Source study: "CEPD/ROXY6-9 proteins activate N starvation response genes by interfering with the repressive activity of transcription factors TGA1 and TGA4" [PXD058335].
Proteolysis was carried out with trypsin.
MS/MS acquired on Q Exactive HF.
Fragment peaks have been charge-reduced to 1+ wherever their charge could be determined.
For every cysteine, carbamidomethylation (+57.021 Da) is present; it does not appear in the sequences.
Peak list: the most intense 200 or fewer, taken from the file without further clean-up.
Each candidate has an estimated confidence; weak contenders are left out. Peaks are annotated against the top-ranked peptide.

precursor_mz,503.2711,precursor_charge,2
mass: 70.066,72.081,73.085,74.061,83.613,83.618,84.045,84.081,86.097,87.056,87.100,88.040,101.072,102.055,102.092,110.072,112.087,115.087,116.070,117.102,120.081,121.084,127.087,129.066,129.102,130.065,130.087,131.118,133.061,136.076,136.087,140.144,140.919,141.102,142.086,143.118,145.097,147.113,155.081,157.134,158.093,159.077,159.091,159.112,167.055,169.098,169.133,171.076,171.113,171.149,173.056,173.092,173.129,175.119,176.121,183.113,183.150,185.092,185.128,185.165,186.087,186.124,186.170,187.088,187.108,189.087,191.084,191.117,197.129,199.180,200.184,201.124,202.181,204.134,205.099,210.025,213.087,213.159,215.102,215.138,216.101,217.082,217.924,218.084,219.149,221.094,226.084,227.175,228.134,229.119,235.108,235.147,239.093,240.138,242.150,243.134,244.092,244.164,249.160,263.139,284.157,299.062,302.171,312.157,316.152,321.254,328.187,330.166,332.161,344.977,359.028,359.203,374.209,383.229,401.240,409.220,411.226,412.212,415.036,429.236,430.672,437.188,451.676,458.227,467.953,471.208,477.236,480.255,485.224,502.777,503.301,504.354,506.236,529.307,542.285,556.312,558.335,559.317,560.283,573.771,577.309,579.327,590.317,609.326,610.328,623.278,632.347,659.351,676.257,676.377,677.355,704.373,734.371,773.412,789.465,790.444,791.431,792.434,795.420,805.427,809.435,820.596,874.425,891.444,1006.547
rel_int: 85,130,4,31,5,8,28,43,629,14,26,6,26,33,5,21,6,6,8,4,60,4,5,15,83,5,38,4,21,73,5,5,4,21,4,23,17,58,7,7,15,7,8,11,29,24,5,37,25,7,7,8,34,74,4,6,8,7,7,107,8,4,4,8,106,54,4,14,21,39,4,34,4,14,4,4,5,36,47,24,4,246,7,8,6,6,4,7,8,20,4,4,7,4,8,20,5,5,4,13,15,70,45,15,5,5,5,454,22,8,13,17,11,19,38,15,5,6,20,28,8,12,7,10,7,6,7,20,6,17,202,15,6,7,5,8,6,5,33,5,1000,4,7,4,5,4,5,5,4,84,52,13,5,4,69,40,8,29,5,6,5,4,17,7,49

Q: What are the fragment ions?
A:
ion	m/z
immonium P	70.066
immonium V	72.081
immonium V M+1	73.085
a1	74.061
immonium L/I	86.097
immonium L/I M+1	87.100
immonium D	88.040
immonium R-NH3	112.087
immonium Y	136.076
internal-PA-CO	141.102
y1-NH3	158.093
internal-PA	169.098
internal-VP-CO	169.133
y1	175.119
y1 M+1	176.121
internal-LV-CO	185.165
internal-LV-CO M+1	186.170
a2	189.087
internal-VP	197.129
internal-DL-CO	201.124
internal-LV	213.159
b2	217.082
b2 M+1	218.084
internal-DL	229.119
internal-AY	235.108
a3	302.171
b3-H2O	312.157
internal-DLV	328.187
b3	330.166
internal-PAY	332.161
a4	401.240
y3	409.220
b4-H2O	411.226
b4	429.236
y4	480.255
y5-NH3	560.283
y5	577.309
y6-NH3	659.351
y6	676.377
y7	789.465

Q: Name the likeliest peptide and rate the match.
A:
1) TDLVPAYAR (prob. 0.99)

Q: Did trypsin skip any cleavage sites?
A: It has none.